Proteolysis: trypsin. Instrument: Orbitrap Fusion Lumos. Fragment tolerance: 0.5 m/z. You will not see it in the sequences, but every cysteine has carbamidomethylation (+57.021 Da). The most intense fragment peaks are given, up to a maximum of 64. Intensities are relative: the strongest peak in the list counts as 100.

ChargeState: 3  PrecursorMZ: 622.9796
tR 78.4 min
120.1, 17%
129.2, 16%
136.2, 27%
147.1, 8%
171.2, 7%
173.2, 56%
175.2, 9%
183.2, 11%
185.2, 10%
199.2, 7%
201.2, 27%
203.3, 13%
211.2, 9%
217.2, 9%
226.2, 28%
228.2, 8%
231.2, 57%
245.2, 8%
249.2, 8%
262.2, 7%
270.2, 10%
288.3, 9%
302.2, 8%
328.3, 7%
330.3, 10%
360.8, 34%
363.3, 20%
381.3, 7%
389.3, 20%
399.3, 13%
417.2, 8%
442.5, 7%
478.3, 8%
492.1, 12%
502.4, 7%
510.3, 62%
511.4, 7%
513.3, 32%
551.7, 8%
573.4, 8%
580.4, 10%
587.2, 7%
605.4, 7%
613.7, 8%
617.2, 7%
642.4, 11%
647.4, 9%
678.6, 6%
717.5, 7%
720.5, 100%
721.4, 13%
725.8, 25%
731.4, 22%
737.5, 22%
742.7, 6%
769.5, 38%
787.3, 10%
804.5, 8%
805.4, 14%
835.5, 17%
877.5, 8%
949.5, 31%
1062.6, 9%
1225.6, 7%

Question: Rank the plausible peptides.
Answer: {"SLSEPQYLNDPLFTSR": 0.99}

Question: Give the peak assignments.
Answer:
120.1  immonium F
136.2  immonium Y
173.2  a(2)
175.2  y(1)
183.2  b(2)-H2O
201.2  b(2)
245.2  y(2)-NH3
262.2  y(2)
270.2  b(3)-H2O
288.3  b(3)
360.8  y(6)²⁺
363.3  y(3)
389.3  a(4)
399.3  b(4)-H2O
417.2  b(4)
510.3  y(4)
511.4  y(4) iso1
605.4  y(5)-H2O
617.2  precursor-H2O³⁺
642.4  b(6)
720.5  y(6)
721.4  y(6) iso1
725.8  y(12)²⁺
787.3  b(7)-H2O
805.4  b(7)
835.5  y(7)
949.5  y(8)
1062.6  y(9)
1225.6  y(10)

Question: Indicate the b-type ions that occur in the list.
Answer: b2, b3, b4, b6 and b7.

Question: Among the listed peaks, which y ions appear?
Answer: y1, y2, y3, y4, y6, y7, y8, y9, y10 and y12.

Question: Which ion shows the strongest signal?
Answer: It is y(6) at m/z 720.5: the last 6 residues (PLFTSR), charge 1+.